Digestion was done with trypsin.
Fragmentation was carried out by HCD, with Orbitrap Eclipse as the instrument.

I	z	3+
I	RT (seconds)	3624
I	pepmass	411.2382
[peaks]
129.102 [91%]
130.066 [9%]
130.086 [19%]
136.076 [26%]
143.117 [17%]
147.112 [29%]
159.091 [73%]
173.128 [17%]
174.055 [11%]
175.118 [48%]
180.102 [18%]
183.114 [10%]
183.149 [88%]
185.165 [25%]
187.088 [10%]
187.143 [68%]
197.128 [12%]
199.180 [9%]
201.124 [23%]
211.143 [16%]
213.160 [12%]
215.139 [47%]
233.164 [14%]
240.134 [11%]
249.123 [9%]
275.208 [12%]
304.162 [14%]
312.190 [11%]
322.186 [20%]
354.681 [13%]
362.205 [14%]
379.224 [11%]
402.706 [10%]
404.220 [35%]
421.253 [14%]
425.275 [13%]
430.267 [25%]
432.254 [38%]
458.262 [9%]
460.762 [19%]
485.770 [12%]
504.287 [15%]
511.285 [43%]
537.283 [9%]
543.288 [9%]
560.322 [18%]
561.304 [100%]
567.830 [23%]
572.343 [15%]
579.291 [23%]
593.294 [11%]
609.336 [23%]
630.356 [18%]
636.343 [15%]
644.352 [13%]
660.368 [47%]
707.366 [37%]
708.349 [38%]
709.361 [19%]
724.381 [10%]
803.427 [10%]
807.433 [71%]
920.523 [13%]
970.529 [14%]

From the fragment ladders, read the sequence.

With m/z 411.2382 and charge 3+, the precursor has a neutral mass of 1230.693 Da.

In the y series, reading runs from the C-terminus and begins at water plus a proton (19.018):
y1 175.118: +156.100 = R
y2 304.162: +129.044 = E
y3 432.254: +128.092 = K
y4 561.304: +129.050 = E
y5 660.368: +99.064 = V
y6 807.433: +147.065 = F
y7 920.523: +113.090 = L/I
MH+ exceeds the last y ion by 311.18, corresponding to residues left unassigned

b ladder as read from the N-terminus, with a proton (1.007) as the base:
b2 211.143: +210.136 = perhaps L/I + P (order unknown)
b3 312.190: +101.047 = T
b4 425.275: +113.085 = L/I
b5 572.343: +147.068 = F

What the steps support is <gap 210.136>TLFVEKER; they leave the rest open. L stands for leucine or isoleucine, which have the same mass.

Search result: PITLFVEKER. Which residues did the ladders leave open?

210.136 Da is PI, whose residues add up to 210.137.
Its calculated mass is 1230.697 Da, and the precursor gives 1230.693.

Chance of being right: 99%
Fragment annotation: 175.12 y1; 304.16 y2; 432.25 y3; 561.30 y4; 660.37 y5; 807.43 y6; 404.22 y6^2; 920.52 y7; 460.76 y7^2; 511.29 y8^2; 567.83 y9^2; 211.14 b2; 312.19 b3; 425.28 b4; 572.34 b5; 543.29 y4-H2O; 183.15 a2; 362.21 internal TLF